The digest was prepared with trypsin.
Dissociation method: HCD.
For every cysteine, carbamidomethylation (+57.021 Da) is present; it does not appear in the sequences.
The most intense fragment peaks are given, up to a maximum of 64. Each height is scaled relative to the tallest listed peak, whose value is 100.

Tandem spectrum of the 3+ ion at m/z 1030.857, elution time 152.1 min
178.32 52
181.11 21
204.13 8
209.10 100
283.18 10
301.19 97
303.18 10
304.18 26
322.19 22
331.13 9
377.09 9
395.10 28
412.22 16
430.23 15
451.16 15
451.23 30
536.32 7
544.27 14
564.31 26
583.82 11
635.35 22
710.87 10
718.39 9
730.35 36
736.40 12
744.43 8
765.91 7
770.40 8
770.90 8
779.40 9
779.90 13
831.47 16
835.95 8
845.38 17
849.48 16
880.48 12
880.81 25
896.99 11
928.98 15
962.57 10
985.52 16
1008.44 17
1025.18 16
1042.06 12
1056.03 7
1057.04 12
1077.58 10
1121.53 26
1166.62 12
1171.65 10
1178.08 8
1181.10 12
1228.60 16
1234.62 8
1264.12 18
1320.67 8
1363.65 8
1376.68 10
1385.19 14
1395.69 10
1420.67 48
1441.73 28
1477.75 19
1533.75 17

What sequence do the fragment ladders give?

The precursor appears at m/z 1030.857 with charge 3+; its neutral mass is 3089.549 Da.

y ions in order from the C-terminus, measured from water plus a proton (19.018):
y2 204.13: +185.11 = possibly G + K (order not shown)
y3 301.19: +97.06 = P
y4 430.23: +129.04 = E
y5 544.27: +114.04 = N
y6 730.35: +186.08 = W
y7 845.38: +115.03 = D
y8 1008.44: +163.06 = Y
y9 1121.53: +113.09 = L/I
y10 1234.62: +113.09 = L/I
y11 1363.65: +129.03 = E
y12 1420.67: +57.02 = G
y13 1533.75: +113.08 = L/I
From: last y ion; to: whole peptide (MH+); difference: 1556.81 = residues not identified by this step

b series, reading in from the N-terminus, initial value a proton (1.007):
b2 209.10: +208.09 = possibly A + H (order not shown)
b3 322.19: +113.09 = L/I
b4 451.23: +129.04 = E
b5 564.31: +113.08 = L/I
b6 635.35: +71.04 = A
b7 736.40: +101.05 = T
b8 849.48: +113.08 = L/I
b9 962.57: +113.09 = L/I

b 962.57 plus y 1533.75 differs from the neutral mass plus two protons by 595.24 = residues not identified by this step

What the steps support is <208.09>LELATLL<595.24>LGELLYDWNEP<185.11>; they leave the rest open. Each L may be isoleucine.

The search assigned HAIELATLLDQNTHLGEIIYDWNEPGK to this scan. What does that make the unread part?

208.09 Da is HA, whose residues add up to 208.096.
595.24 Da is DQNTH, whose residues add up to 595.235.
185.11 Da is GK, whose residues add up to 185.116.
The whole peptide comes to 3089.546 Da, against 3089.549 measured.

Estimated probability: 0.99
Marked peaks: b2 at 209.10, y3 at 301.19, y12 at 1420.67, y6 at 730.35, b4 at 451.23, y25++ at 1441.73, y9 at 1121.53, b5 at 564.31, b3-H2O at 304.18, b3 at 322.19, b6 at 635.35, a2 at 181.11, y22++ at 1264.12, y8 at 1008.44, y7 at 845.38, y13 at 1533.75, b18++ at 985.52, b8-H2O at 831.47, y21++ at 1228.60, y4-H2O at 412.22, b8 at 849.48, prec-NH3+++ at 1025.18, b17++ at 928.98, y4 at 430.23, y5 at 544.27, y24++ at 1385.19, b14++ 13C at 779.90, b21++ at 1181.10, b7 at 736.40, b19++ at 1042.06, y3-H2O at 283.18, b24++ at 1395.69, b9 at 962.57, y24-NH3++ at 1376.68, b13++ at 710.87, b7-H2O at 718.39, b14++ at 779.40, y10 at 1234.62, y20++ at 1178.08, b15++ at 835.95, y2 at 204.13, y23++ at 1320.67, b14-H2O++ 13C at 770.90, y11 at 1363.65, b14-H2O++ at 770.40, a5 at 536.32